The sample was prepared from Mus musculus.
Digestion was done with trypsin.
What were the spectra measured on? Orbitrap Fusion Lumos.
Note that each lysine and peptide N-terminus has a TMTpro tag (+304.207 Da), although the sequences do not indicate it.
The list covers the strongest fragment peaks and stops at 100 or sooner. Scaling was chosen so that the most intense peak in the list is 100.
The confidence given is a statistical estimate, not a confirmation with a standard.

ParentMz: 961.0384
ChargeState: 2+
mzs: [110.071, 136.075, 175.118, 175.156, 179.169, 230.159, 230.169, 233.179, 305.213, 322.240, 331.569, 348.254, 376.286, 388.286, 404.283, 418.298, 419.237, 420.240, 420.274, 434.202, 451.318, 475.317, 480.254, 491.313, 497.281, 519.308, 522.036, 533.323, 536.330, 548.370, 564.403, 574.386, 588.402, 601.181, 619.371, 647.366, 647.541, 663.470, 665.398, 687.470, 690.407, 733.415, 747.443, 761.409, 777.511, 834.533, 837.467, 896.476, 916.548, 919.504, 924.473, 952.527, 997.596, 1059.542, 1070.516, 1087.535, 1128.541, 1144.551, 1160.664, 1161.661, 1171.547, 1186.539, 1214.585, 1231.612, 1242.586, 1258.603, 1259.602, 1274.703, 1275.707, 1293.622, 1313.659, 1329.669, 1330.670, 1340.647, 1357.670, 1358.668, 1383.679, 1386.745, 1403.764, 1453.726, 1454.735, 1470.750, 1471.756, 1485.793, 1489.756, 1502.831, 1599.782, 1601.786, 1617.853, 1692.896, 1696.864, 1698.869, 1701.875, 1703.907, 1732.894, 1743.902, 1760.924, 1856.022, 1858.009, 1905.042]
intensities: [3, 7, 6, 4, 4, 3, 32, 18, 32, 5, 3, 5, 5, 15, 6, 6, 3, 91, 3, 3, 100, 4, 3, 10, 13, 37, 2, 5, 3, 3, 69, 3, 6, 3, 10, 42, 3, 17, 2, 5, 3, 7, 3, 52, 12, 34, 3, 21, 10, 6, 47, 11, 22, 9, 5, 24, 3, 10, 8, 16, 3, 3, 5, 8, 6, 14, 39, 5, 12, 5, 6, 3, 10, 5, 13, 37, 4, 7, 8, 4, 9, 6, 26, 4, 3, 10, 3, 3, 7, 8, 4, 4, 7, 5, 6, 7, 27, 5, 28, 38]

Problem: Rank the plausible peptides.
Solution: DVQNYYGNVLK
Match probability: 99%

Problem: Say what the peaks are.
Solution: 451.318 y1 | 564.403 y2 | 663.470 y3 | 777.511 y4 | 834.533 y5 | 997.596 y6 | 1160.664 y7 | 1274.703 y8 | 420.240 b1 | 519.308 b2 | 647.366 b3 | 761.409 b4 | 924.473 b5 | 1087.535 b6 | 1144.551 b7 | 1258.603 b8 | 1357.670 b9 | 1470.750 b10 | 1070.516 b6-NH3 | 1340.647 b9-NH3 | 1453.726 b10-NH3 | 491.313 a2 | 619.371 a3 | 733.415 a4 | 896.476 a5 | 1059.542 a6 | 1329.669 a9 | 952.527 precursor-NH3^2+ | 434.202 int. YGNV | 136.075 immonium Y | 305.213 cleaved tag

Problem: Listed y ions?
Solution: y1, y2, y3, y4, y5, y6, y7 and y8.

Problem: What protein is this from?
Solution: Arsenite methyltransferase (As3mt, Q91WU5), residues 13 to 23.